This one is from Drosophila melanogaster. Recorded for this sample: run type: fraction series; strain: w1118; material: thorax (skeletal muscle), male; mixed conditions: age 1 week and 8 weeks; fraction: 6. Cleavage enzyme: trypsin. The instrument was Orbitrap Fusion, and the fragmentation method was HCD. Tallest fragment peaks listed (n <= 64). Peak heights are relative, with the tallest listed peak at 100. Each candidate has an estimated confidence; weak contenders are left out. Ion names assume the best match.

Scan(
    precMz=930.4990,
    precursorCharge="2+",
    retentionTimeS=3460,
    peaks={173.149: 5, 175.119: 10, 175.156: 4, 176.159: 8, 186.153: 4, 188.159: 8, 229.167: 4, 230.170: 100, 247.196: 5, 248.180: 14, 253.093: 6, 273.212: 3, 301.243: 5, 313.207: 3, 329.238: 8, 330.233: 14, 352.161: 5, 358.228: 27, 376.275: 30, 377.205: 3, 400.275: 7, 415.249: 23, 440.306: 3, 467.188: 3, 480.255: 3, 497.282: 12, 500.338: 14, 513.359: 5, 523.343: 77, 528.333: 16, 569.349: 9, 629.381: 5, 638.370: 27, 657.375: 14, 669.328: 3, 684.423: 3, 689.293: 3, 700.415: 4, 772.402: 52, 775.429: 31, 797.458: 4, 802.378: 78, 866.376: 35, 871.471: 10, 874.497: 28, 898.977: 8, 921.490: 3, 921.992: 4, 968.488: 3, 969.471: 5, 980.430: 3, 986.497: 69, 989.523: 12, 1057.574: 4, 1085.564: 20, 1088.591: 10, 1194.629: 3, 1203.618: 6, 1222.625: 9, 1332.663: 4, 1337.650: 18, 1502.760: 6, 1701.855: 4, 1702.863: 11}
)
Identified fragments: 230.170 = tag ion | 253.093 = internal-HD | 330.233 = a1 | 352.161 = internal-DVH | 358.228 = b1 | 376.275 = y1 | 415.249 = b2 | 467.188 = internal-DVHD | 500.338 = a3 | 523.343 = y2 | 528.333 = b3 | 629.381 = a4 | 638.370 = y3 | 657.375 = b4 | 669.328 = b10++ | 772.402 = b5 | 775.429 = y4 | 871.471 = b6 | 874.497 = y5 | 921.490 = precursor-H2O++ | 921.992 = precursor-NH3++ | 968.488 = b7-H2O | 969.471 = b7-NH3 | 986.497 = b7 | 989.523 = y6 | 1057.574 = a8 | 1085.564 = b8 | 1088.591 = y7 | 1194.629 = a9 | 1203.618 = y8 | 1222.625 = b9 | 1332.663 = y9 | 1337.650 = b10 | 1502.760 = y11
Possible sequences:
- (tmt)-QGIEDVDVHDFK(tmt), probability 99%
PTMs: a TMT 6/10/11-plex tag on the N-terminus and a TMT 6/10/11-plex tag on K12
Elemental formula: C77[13C]8H132N18[15N]2O26
Calculated mass: 1858.9831 Da
Intensity explained: 71%
Bond coverage: 11 of 11
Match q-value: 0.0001
Neutral mass: 1858.983 Da
Order not fixed by the main ion series: none